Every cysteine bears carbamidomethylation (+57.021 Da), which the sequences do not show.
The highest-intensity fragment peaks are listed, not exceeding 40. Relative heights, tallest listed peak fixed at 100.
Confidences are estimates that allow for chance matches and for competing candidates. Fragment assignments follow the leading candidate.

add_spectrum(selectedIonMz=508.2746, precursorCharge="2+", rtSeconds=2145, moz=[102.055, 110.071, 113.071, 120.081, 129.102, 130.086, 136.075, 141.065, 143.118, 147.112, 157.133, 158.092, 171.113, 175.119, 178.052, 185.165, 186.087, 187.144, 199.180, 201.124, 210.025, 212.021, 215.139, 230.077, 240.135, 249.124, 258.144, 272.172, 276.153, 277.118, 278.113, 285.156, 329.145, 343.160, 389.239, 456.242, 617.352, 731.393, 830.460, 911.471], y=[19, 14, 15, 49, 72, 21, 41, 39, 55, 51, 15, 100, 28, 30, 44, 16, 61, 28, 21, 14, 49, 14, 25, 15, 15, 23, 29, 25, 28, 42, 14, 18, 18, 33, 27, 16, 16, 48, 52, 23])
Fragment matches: 147.11 is y1 +K; 276.15 is y2 +E; 389.24 is y3 +L; 617.35 is y5 +DL; 731.39 is y6 +N; 830.46 is y7 +V; 186.09 is b2 +NA; 285.16 is b3 +V; 129.10 is y1-H2O; 130.09 is y1-NH3; 258.14 is y2-H2O; 158.09 is a2; 329.15 is VND internal; 343.16 is NDL internal; 456.24 is NDLL internal; 102.06 is immonium E
Best candidate: NAVNDLLEK (prob. 99%)
Formula: C43H74N12O16; Monoisotopic mass: 1014.5346 Da; Measured neutral mass: 1014.535 Da

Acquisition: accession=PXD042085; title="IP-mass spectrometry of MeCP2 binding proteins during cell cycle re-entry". Source organism: Mus musculus. Experimental condition: strain: NIH3T3; material: cells; time: 9 hours. For digestion, trypsin was used. For these measurements the instrument was Q Exactive.